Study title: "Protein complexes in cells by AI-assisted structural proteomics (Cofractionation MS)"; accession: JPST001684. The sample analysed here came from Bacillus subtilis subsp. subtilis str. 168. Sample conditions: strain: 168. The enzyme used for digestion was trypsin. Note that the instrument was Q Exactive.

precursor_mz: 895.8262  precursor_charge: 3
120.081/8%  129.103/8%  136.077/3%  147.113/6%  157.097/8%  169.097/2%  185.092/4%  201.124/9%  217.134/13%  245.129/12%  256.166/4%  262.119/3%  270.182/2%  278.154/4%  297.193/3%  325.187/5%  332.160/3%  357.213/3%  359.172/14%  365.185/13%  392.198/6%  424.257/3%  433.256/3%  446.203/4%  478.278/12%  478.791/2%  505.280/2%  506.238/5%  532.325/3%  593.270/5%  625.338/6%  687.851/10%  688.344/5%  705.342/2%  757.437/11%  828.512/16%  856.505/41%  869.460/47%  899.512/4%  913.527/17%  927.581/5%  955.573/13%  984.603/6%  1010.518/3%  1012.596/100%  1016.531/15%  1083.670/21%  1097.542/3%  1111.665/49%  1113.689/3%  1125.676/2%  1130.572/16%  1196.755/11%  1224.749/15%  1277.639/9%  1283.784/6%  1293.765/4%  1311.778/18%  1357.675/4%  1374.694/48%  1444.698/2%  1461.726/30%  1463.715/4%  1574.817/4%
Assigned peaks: y1 147.113, y2 278.154, y3 365.185, y5 625.338, y7 869.460, y8 1016.531, y9 1130.572, y10 1277.639, y11 1374.694, y11(2+) 687.851, y12 1461.726, y13 1574.817, b3 433.256, b3(2+) 217.134, b4 532.325, b7 757.437, b8 856.505, b9 955.573, b10 1012.596, b11 1111.665, b12 1224.749, b13 1311.778, y1-H2O 129.103, y11-NH3 1357.675, y12-NH3 1444.698, b13-H2O 1293.765, a8 828.512, a9 927.581, a10 984.603, a11 1083.670, a12 1196.755, a13 1283.784, internal GV 157.097, internal PA 169.097, internal SP 185.092, internal IS 201.124, internal PF 245.129, internal GVV 256.166, internal FN 262.119, internal GVI 270.182, internal VPAG 325.187, internal SPF 332.160, internal GVIS 357.213, internal PFN 359.172, internal FPF 392.198, internal PAGVV 424.257, internal SPFN 446.203, internal PFFL 505.280, internal PFNF 506.238, imm(F) 120.081, imm(Y) 136.077
First choice: LYRVPAGVVGVISPFNFPFFLSMK
ID confidence: 99%
Matched intensity: 91%; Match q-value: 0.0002; Protein: Benzaldehyde dehydrogenase YfmT (yfmT, O06478); Location: 139-162; Taxon: Bacillus subtilis; Precursor neutral mass: 2684.457 Da